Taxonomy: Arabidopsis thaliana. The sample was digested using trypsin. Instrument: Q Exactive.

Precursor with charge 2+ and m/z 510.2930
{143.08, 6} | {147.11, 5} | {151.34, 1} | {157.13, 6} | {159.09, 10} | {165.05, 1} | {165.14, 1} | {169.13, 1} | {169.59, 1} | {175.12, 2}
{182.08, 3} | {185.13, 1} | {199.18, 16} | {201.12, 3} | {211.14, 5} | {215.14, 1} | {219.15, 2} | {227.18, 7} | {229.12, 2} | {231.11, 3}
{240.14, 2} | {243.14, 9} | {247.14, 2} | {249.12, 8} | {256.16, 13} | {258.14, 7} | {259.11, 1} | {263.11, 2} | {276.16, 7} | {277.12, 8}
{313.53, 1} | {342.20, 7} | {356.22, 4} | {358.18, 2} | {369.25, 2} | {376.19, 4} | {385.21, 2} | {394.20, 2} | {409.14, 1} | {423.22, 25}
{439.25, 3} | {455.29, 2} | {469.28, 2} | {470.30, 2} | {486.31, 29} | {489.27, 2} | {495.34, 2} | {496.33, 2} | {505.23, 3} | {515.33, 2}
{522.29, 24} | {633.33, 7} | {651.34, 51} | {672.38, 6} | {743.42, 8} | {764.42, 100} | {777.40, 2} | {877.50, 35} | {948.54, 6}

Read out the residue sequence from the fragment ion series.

Charge 2+ and m/z 510.2930 put the neutral mass of the precursor at 1018.571 Da.

The y ions, taken from the C-terminus, build up from water plus a proton (19.018):
y1 147.11: +128.09 = K
y2 276.16: +129.05 = E
y3 423.22: +147.06 = F
y4 522.29: +99.07 = V
y5 651.34: +129.05 = E
y6 764.42: +113.08 = L/I
y7 877.50: +113.08 = L/I
y8 948.54: +71.04 = A
From the final y ion to the whole peptide (MH+): 71.04 = A

The b-ion series, read from the N-terminus, with a start of 1.007 (one proton):
b2 143.08: +142.07 = perhaps A + A
b3 256.16: +113.08 = L/I
b4 369.25: +113.09 = L/I

matched_peptide = AAILEVFEK; calculated_mass = 1018.570 Da. These steps cannot tell L from I.

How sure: 0.99
Ions assigned: b2 = 143.08; y1 = 147.11; internal AI-CO = 157.13; internal AI = 185.13; internal IL-CO = 199.18; internal EV-CO = 201.12; internal LE-CO = 215.14; internal VF-CO = 219.15; internal IL = 227.18; internal EV = 229.12; internal LE = 243.14; internal VF = 247.14; internal FE-CO = 249.12; b3 = 256.16; y2-H2O = 258.14; internal FE-H2O = 259.11; y2 = 276.16; internal FE = 277.12; internal LEV = 342.20; internal ILE = 356.22; internal EVF-H2O = 358.18; b4 = 369.25; internal EVF = 376.19; y3 = 423.22; y7^2 = 439.25; internal ILEV = 455.29; internal LEVF = 489.27; internal EVFE = 505.23; y4 = 522.29; y5-H2O = 633.33; y5 = 651.34; y6 = 764.42; y7 = 877.50; y8 = 948.54